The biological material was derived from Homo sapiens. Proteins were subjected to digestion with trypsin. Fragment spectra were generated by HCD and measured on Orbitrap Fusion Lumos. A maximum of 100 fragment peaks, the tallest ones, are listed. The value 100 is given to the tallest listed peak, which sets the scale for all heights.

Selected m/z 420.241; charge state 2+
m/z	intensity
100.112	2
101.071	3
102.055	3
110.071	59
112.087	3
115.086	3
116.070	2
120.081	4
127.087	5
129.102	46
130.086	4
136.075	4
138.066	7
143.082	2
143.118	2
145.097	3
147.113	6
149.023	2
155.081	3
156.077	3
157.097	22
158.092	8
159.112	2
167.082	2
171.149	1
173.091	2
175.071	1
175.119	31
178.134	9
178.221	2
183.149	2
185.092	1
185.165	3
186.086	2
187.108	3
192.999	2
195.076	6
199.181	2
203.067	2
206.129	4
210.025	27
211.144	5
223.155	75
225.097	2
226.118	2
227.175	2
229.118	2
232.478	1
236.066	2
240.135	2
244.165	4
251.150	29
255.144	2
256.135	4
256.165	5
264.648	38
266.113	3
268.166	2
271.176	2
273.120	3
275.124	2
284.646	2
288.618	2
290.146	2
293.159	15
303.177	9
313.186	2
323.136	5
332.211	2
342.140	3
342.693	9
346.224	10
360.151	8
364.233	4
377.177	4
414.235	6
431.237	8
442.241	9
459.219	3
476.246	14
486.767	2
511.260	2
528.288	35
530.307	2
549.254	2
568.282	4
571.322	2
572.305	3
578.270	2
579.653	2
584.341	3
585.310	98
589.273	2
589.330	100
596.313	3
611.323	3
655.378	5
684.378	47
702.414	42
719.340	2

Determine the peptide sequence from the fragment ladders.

Precursor (2+) at m/z 420.241: neutral mass 838.467 Da.

y series, read from the C-terminus, starting from water plus a proton (19.018):
y1 175.119: +156.101 = R
y2 290.146: +115.027 = D
y3 377.177: +87.031 = S
y4 476.246: +99.069 = V
y5 589.330: +113.084 = L/I
y6 702.414: +113.084 = L/I
End of the y ladder to MH+: 137.06 = H

The b-ion series, read from the N-terminus, with a start of 1.007 (one proton):
b2 251.150: +250.143 = perhaps H + L/I (order unknown)
b3 364.233: +113.083 = L/I

It matches HILVSDR, which is 838.466 Da by calculation. Telling L from I takes more than these masses.

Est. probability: 99%
Assigned peaks:
175.119  y1
290.146  y2
377.177  y3
476.246  y4
589.330  y5
702.414  y6
251.150  b2
364.233  b3
158.092  y1-17
273.120  y2-17
360.151  y3-17
459.219  y4-17
571.322  y5-18
572.305  y5-17
346.224  b3-18
223.155  a2
159.112  VS-28 internal
175.071  SD-28 internal
187.108  VS internal
199.181  IL-28 internal
203.067  SD internal
227.175  IL internal
110.071  imm. H
112.087  imm. R-17